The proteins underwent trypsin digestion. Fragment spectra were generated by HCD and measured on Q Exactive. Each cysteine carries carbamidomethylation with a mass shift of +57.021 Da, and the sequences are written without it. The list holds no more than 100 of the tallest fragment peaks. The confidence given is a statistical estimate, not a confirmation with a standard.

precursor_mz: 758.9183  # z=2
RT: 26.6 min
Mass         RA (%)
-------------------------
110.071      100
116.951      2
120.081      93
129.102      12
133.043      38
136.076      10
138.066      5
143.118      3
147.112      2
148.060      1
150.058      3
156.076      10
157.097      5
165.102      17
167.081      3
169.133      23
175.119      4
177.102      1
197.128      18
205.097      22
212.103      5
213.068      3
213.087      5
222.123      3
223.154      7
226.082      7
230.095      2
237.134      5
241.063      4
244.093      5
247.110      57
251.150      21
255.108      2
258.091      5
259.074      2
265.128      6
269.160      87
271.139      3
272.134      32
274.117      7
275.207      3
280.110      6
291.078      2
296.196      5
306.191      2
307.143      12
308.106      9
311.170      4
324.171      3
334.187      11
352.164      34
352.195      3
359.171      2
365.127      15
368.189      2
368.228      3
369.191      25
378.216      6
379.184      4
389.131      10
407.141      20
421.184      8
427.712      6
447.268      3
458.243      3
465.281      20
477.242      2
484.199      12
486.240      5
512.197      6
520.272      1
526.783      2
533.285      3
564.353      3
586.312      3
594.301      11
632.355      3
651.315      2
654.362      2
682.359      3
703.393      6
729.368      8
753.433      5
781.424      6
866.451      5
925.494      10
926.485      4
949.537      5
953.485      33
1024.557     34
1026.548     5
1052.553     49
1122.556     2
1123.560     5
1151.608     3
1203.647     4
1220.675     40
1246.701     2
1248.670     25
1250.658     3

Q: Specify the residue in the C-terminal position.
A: Leucine or isoleucine (L/I)

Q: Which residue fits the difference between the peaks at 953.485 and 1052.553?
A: The two peaks differ by 99.068; this matches valine (V), residue mass 99.068.

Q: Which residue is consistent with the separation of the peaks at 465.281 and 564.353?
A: For a gap of 99.072, the match is valine (V), with residue mass 99.068.

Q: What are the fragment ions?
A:
- y2, 269.160
- y3, 368.228
- y4, 465.281
- y5, 564.353
- b2, 272.134
- b3, 369.191
- b5, 594.301
- b6^2, 379.184
- b7^2, 427.712
- b8, 953.485
- b8^2, 477.242
- b9, 1052.553
- b9^2, 526.783
- b11, 1248.670
- y2-H2O, 251.150
- y4-H2O, 447.268
- b2-NH3, 255.108
- b3-NH3, 352.164
- a8, 925.494
- a9, 1024.557
- a11, 1220.675
- internal PVV, 296.196
- internal PVH, 334.187
- internal PPQYPV, 682.359
- H immonium, 110.071
- Y immonium, 136.076

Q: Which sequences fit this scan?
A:
  RDPPQYPVVPVHL | firm